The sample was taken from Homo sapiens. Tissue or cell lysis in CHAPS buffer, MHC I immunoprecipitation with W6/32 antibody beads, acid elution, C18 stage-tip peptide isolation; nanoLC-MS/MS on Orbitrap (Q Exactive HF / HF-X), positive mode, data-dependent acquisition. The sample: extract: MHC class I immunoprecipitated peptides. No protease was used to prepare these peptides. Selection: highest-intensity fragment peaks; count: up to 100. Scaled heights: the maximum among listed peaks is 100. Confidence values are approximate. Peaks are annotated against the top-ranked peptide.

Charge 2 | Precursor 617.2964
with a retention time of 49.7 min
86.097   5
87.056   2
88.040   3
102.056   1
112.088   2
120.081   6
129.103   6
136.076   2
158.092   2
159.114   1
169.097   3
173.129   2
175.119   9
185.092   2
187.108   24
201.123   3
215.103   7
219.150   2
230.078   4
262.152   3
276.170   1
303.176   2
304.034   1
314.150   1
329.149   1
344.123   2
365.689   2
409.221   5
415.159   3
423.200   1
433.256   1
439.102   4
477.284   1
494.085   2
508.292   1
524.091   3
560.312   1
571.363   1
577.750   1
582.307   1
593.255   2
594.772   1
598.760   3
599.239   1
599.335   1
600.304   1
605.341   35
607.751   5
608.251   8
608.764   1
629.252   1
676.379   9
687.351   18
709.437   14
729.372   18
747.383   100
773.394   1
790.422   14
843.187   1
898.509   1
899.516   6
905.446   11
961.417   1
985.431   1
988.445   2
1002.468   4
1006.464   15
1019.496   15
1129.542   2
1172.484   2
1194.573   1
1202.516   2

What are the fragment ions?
{"175.119": "y1", "262.152": "y2", "409.221": "y3", "508.292": "y4", "605.341": "y5", "303.176": "y5²⁺", "676.379": "y6", "790.422": "y7", "905.446": "y8", "1019.496": "y9", "215.103": "b2", "329.149": "b3", "629.252": "b6", "158.092": "y1-NH3", "773.394": "y7-NH3", "1002.468": "y9-NH3", "88.040": "a1", "187.108": "a2", "344.123": "internal-NDN", "415.159": "internal-NDNA", "87.056": "imm. N", "112.088": "imm. R-NH3", "120.081": "imm. F"}

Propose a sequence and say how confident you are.
DVNDNAPVFSR (99%)